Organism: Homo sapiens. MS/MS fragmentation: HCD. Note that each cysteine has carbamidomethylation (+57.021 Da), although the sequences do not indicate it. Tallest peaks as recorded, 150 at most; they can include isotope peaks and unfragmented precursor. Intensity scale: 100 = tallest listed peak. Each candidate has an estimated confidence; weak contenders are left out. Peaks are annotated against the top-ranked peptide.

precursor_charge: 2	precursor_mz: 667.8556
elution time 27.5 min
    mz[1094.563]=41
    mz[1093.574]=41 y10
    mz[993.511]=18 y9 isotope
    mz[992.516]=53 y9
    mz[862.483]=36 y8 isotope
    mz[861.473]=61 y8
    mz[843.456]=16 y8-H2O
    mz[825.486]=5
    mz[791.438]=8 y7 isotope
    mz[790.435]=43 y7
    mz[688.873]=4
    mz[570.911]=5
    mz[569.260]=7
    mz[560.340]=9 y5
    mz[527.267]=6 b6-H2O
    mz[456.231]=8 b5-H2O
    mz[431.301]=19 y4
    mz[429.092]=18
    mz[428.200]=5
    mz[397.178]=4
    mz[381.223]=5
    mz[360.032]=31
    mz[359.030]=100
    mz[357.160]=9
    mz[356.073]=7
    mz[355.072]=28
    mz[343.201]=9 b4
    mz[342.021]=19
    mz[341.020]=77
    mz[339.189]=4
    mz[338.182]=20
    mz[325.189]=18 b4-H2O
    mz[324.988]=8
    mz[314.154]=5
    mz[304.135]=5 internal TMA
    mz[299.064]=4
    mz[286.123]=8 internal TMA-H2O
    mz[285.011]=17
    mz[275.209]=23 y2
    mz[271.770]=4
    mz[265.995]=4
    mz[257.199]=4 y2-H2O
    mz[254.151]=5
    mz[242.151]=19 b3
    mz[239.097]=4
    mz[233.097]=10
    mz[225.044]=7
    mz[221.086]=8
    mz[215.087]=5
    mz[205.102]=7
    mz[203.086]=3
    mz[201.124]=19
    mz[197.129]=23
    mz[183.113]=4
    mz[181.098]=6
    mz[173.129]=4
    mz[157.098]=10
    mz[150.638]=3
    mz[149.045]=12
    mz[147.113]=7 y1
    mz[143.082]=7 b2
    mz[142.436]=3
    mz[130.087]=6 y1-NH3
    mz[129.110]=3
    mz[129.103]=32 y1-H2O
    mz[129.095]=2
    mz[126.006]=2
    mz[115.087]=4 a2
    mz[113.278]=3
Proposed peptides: {"AAVTMATEEGVKK": "almost certain, 99%"}
Theoretical neutral mass: 1333.6912 Da
Error: +4.1 ppm
Explained intensity: 45%
Bond coverage: 9 of 12
Protein: Glucocorticoid modulatory element-binding protein 1 (GMEB1, Q9Y692)